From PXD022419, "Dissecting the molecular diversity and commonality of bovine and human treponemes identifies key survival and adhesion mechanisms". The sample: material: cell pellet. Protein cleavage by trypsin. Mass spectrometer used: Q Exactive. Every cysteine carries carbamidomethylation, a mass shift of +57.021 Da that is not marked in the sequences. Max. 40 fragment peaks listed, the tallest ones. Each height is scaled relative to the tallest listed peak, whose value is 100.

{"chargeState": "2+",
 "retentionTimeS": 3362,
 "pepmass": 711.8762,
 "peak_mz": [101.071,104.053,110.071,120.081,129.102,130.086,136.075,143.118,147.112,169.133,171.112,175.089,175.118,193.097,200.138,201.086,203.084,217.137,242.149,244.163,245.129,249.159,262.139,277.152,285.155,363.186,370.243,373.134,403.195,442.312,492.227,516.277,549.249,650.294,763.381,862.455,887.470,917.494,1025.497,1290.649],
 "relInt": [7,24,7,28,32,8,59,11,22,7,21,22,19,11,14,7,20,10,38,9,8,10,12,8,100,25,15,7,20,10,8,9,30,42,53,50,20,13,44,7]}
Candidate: LGNLYVLTGETDK, 99%
Formula: C63H103N15O22
Mass error: -1.7 ppm
Matched intensity: 57%
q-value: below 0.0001
Measured neutral mass: 1421.738 Da
Residues the ladder does not order: L1-G2, L4-Y5
Explained peaks: {"129.102": "y(1)-H2O", "130.086": "y(1)-NH3", "136.075": "imm(Y)", "143.118": "a(2)", "147.112": "y(1)", "171.112": "b(2)", "249.159": "LY-CO internal", "262.139": "y(2)", "277.152": "LY internal", "285.155": "b(3)", "363.186": "y(3)", "492.227": "y(4)", "549.249": "y(5)", "650.294": "y(6)", "763.381": "y(7)", "862.455": "y(8)"}